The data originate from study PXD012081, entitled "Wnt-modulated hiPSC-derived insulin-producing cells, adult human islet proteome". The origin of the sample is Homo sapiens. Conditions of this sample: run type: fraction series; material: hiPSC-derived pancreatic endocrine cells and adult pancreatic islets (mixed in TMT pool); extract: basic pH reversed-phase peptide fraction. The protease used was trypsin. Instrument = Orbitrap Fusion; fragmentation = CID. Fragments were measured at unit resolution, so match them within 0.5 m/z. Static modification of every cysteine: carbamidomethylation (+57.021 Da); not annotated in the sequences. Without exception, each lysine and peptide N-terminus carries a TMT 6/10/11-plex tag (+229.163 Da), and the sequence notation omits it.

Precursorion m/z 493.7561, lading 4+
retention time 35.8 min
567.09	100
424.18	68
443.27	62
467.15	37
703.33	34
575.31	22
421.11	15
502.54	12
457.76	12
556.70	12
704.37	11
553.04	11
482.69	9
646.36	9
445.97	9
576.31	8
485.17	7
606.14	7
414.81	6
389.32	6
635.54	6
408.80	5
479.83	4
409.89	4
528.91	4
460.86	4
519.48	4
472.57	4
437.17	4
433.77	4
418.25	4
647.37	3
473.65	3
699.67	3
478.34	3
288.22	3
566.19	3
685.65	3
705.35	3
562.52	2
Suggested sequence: RSECGALEHGAWTLR [99%]
Elemental formula: C81[13C]4H135N26[15N]O25S
Calculated mass: 1970.9948 Da
Precursor error: +0.3 ppm
Cleavages seen: 8 of 14
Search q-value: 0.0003
Measured neutral mass: 1970.995 Da
Fragment assignments:
567.09	100 "b8++"
424.18	68 "b9+++"
443.27	62 "b10+++"
467.15	37 "?"
703.33	34 "y6"
575.31	22 "y4"
421.11	15 "y7++"
502.54	12 "b7++"
457.76	12 "y12+++"
556.70	12 "?"
704.37	11 "y6 13C"
553.04	11 "?"
482.69	9 "?"
646.36	9 "y5"
445.97	9 "b6++"
576.31	8 "y4 13C"
485.17	7 "?"
606.14	7 "?"
414.81	6 "?"
389.32	6 "y3"
635.54	6 "?"
408.80	5 "?"
479.83	4 "?"
409.89	4 "?"
528.91	4 "?"
460.86	4 "?"
519.48	4 "?"
472.57	4 "?"
437.17	4 "?"
433.77	4 "?"
418.25	4 "?"
647.37	3 "y5 13C"
473.65	3 "?"
699.67	3 "?"
478.34	3 "?"
288.22	3 "?"
566.19	3 "?"
685.65	3 "?"
705.35	3 "?"
562.52	2 "?"